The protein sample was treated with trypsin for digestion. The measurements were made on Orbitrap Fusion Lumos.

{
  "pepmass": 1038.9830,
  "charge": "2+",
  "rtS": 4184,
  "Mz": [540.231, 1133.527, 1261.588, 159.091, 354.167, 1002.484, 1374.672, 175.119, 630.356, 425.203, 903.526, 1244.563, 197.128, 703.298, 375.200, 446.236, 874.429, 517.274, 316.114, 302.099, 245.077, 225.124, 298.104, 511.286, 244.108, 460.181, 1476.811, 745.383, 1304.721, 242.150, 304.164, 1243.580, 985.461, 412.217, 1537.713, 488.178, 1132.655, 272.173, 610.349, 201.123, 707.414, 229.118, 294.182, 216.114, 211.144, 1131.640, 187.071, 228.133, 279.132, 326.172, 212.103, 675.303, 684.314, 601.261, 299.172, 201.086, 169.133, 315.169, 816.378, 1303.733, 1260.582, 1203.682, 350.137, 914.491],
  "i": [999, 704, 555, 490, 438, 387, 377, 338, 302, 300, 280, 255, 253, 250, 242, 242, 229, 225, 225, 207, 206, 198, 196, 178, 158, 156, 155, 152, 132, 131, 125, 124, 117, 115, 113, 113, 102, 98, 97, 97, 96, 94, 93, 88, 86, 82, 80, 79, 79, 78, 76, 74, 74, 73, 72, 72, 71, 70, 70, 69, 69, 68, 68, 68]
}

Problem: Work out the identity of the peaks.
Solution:
175.119: y1
304.164: y2
375.200: y3
446.236: y4
517.274: y5
630.356: y6
745.383: y7
874.429: y8
1002.484: y9
1133.527: y10
1261.588: y11
1374.672: y12
225.124: b2
354.167: b3
425.203: b4
540.231: b5
703.298: b6
816.378: b7
985.461: y9-NH3
1243.580: y11-H2O
1244.563: y11-NH3
197.128: a2
326.172: a3
675.303: a6
187.071: int AD
201.086: int EA
201.123: int DL-CO
229.118: int DL
242.150: int LQ
245.077: int ED
298.104: int EAD-H2O
316.114: int EAD
350.137: int ADY

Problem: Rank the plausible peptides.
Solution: {"[Gln->pyro-Glu]-QLEADYLQMQEDLAAAER": "99%"}

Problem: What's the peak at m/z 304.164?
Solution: The peak at m/z 304.164 is assigned to y2, which represents the last 2 residues (ER), charge 1+.

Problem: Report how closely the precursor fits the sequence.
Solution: Compared with the calculated m/z (1038.9808), the error amounts to +2.1 ppm.

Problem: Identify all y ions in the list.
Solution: y1, y2, y3, y4, y5, y6, y7, y8, y9, y10, y11 and y12.

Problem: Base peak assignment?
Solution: m/z: 540.231 | Ion: b5 | Description: the first 5 residues (QLEAD), charge 1+